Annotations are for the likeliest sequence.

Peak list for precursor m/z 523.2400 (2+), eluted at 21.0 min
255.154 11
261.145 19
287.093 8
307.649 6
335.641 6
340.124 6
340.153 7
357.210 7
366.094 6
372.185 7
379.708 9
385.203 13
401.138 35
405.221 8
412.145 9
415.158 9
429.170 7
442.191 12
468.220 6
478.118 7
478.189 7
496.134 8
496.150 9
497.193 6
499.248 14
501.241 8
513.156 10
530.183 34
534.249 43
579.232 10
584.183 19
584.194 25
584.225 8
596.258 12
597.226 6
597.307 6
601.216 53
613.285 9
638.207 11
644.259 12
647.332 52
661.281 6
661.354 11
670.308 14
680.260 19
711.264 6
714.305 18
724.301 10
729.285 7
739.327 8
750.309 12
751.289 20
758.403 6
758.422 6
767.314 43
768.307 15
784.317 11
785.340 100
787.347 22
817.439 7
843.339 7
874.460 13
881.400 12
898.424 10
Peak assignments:
y2 261.145
a4 357.210
b4 385.203
int(NNGD) 401.138
int(ENNG) 415.158
int(AENN) 429.170
b5 499.248
b6-17 596.258
b6 613.285
y6-17 644.259
y6 661.281
b7 670.308
b8-18 767.314
b8-17 768.307
b8 785.340
y8-18 843.339
b9-17 881.400
b9 898.424
Suggested sequence: ALAENNGDIE (0.98)
PTMs: none; Formula: C42H68N12O19; Explained intensity: 36%; Cleavages seen: 6 of 9; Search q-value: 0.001; From protein: Elongation factor Ts (tsf, B8GWS2); Residues: 26-35; Species: Caulobacter vibrioides; Measured neutral mass: 1044.465 Da; Specificity: one end was not made by the enzyme

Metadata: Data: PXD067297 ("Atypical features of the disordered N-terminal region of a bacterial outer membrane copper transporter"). Source species: Caulobacter vibrioides NA1000. Sample conditions: strain: NA1000; medium: PYE. Digestion: trypsin. Acquisition was done on timsTOF Pro.